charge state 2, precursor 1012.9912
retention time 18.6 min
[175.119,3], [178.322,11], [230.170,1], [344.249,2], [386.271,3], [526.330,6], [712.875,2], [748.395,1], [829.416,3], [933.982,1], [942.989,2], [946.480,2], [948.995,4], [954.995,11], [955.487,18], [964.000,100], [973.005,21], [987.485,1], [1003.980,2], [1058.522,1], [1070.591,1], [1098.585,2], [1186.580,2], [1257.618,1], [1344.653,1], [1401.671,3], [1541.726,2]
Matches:
1. (+229.16)-RAS(+79.97)GSAGAAASPSAAAAGER, probability 0.99
Modifications: a TMT 6/10/11-plex tag on the N-terminus and phosphorylation on S3 | Chemical formula: C75[13C]4H135N27[15N]O32P | Error: +1.9 ppm | Explained intensity: 65% | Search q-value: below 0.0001 | Source protein: Stromal interaction molecule 2 (Stim2, P83093) | Position in protein: 26-45 | Order not fixed by the main ion series: A2-S3, G7-A8, A10-S11, P12-E19
Peak labels: 175.12 [y1]; 829.42 [y9]; 987.49 [y11]; 1058.52 [y12]; 1186.58 [y14]; 1257.62 [y15]; 1344.65 [y16]; 1401.67 [y17]; 386.27 [b1]; 1541.73 [y19-H3PO4]; 526.33 [b3-H3PO4]; 1098.59 [b11-H3PO4]; 712.88 [b15-H3PO4²⁺]; 748.40 [b16-H3PO4²⁺]; 964.00 [p-H3PO4²⁺]; 1003.98 [p-H2O²⁺]; 230.17 [tag ion]

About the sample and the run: Species: Mus musculus. Conditions of this sample: strain: C57BL/6J; material: quadriceps muscle; extract: TiO2 phosphopeptide enrichment (acetyl-lysine flow-through); sex: male; mixed groups: young, aged, aged + Corylin, pooled reference. The digesting enzyme was trypsin. Data were collected on Orbitrap Fusion Lumos.